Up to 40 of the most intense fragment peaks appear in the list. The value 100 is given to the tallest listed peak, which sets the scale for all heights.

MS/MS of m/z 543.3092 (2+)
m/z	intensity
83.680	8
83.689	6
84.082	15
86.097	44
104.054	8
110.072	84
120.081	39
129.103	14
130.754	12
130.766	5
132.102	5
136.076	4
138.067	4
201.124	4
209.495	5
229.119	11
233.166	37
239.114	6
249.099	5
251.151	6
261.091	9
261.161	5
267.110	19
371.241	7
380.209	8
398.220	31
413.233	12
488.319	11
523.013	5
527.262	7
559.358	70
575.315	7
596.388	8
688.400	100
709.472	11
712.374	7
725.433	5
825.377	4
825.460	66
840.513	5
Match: FLHEATVRL
Estimated confidence: confident
Lower-ranked matches: n/a
Monoisotopic mass: 1084.6029 Da; Matched intensity: 78%; From protein: Sterol regulatory element-binding protein 2 (SREBF2, Q12772); Location: 1033-1041
Peak assignments:
86.10: immonium L/I
110.07: immonium H
120.08: immonium F
132.10: y1
201.12: int. TV
233.17: a2
239.11: int. HE-CO
249.10: int. HE-H2O
251.15: int. LH
261.16: b2
267.11: int. HE
380.21: b3-H2O
398.22: b3
413.23: y7 2+
488.32: y4
527.26: b4
559.36: y5
688.40: y6
825.46: y7

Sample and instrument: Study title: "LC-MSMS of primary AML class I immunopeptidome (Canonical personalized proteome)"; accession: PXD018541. The sample was sourced from Homo sapiens. The sample: material: leukemic blasts; clinical group: acute myeloid leukemia; extract: MHC class I peptides. The peptides were measured without protease digestion. For these measurements the instrument was Q Exactive HF.